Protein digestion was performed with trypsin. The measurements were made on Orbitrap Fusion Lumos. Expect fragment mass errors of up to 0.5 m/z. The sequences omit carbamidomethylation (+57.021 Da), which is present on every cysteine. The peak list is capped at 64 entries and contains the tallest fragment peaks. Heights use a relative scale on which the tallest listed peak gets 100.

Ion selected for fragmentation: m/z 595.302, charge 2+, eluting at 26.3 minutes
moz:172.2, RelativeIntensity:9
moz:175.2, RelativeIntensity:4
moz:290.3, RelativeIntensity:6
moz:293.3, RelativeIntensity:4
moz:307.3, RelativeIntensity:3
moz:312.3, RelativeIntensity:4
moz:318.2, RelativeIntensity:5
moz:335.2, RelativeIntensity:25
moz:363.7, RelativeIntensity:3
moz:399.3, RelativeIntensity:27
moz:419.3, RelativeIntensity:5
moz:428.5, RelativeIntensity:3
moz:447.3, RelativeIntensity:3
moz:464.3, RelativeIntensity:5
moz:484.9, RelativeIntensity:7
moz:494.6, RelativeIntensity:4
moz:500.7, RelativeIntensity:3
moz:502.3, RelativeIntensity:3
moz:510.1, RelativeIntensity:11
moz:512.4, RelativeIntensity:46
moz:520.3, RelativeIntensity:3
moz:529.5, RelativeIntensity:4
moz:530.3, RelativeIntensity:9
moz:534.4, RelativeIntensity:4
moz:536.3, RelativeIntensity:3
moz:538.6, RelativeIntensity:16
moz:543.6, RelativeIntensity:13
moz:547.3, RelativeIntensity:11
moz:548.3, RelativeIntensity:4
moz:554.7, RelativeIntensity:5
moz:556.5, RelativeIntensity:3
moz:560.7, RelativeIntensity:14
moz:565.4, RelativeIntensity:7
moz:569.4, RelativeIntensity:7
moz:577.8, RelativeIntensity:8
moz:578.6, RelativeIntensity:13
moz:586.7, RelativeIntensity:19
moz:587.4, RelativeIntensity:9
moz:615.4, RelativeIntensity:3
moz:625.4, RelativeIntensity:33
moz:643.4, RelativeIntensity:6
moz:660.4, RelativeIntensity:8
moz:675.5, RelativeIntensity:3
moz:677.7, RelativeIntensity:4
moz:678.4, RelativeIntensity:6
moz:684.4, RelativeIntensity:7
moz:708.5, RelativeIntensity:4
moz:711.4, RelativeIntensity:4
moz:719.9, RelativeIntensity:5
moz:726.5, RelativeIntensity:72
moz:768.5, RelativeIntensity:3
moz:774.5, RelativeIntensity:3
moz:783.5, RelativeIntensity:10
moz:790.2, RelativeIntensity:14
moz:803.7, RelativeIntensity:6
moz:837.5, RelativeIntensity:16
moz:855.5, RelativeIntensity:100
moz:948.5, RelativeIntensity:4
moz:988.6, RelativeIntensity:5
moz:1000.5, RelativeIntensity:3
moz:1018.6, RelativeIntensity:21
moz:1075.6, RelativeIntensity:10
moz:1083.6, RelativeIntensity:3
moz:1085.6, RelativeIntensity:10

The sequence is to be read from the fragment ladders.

Since the precursor at m/z 595.302 has charge 2+, its neutral mass is 1188.589 Da.

y ladder from the C-terminus, baseline water + proton = 19.018:
y1 175.2: +156.2 = R
y2 312.3: +137.1 = H
y3 399.3: +87.0 = S
y4 512.4: +113.1 = L/I
y5 625.4: +113.0 = L/I
y6 726.5: +101.1 = T
y7 855.5: +129.0 = E
y8 1018.6: +163.1 = Y
y9 1075.6: +57.0 = G
Delta (MH+ - last y): 114.0 = N

Start at 1.007 (a proton) and follow the b series from the N-terminus:
b2 172.2: +171.2 = a gap that fits G + N (order open)
b3 335.2: +163.0 = Y
b4 464.3: +129.1 = E
b5 565.4: +101.1 = T
b6 678.4: +113.0 = L/I

The peptide NGYETIISHR is the match, with a theoretical mass of 1188.589 Da. The masses do not tell L from I, so that choice is not read from the ladders.

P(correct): 0.99
What each peak is: 175.2 (y1+); 312.3 (y2+); 399.3 (y3+); 512.4 (y4+); 625.4 (y5+); 726.5 (y6+); 363.7 (y6++); 855.5 (y7+); 428.5 (y7++); 1018.6 (y8+); 510.1 (y8++); 1075.6 (y9+); 538.6 (y9++); 172.2 (b2+); 335.2 (b3+); 464.3 (b4+); 565.4 (b5+); 678.4 (b6+); 708.5 (y6-H2O+); 837.5 (y7-H2O+); 1000.5 (y8-H2O+); 318.2 (b3-NH3+); 447.3 (b4-NH3+); 547.3 (b5-H2O+); 660.4 (b6-H2O+); 774.5 (b7-NH3+); 307.3 (a3+); 586.7 (prec-H2O++)